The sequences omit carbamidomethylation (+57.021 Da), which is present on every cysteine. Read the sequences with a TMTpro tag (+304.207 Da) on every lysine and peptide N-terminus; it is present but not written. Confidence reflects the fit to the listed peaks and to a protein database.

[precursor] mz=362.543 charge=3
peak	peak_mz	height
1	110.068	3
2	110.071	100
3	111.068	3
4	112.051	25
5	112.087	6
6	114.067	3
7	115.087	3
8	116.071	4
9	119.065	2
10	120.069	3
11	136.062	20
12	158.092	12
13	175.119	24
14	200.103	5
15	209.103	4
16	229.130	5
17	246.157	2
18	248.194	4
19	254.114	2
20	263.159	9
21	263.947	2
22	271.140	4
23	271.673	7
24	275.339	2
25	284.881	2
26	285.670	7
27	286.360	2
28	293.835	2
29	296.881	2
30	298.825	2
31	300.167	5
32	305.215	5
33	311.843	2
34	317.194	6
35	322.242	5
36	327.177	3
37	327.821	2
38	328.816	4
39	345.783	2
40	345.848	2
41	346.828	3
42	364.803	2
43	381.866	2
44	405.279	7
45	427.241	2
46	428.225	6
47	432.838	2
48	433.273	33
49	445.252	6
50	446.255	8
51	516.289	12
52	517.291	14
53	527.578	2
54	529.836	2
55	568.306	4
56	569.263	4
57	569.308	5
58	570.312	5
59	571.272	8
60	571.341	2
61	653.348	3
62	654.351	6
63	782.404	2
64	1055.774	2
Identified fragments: 175.119 = y1 +R | 246.157 = y2 +A | 317.194 = y3 +A | 445.252 = y4 +Q | 516.289 = y5 +A | 653.348 = y6 +H | 327.177 = y6(2+) | 433.273 = b1 +Q | 285.670 = b2(2+) +H | 158.092 = y1-NH3 | 229.130 = y2-NH3 | 300.167 = y3-NH3 | 427.241 = y4-H2O | 428.225 = y4-NH3 | 405.279 = a1 | 200.103 = AQ internal | 209.103 = HA internal | 271.140 = AQA internal | 110.071 = imm H | 112.087 = imm R-NH3 | 305.215 = whole tag
Best candidate: QHAQAAR, near certain, 99%
Modifications: only the fixed ones; Molecular formula: C39[13C]7H77N15[15N]2O13; Intensity explained: 58%; Bonds covered: 6 of 6; Organism: Homo sapiens; Measured neutral mass: 1084.607 Da; Stretches of unproven order: none

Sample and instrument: Organism(s): Homo sapiens. Digest: trypsin. Mass spectrometer Orbitrap Exploris 480, fragmentation HCD.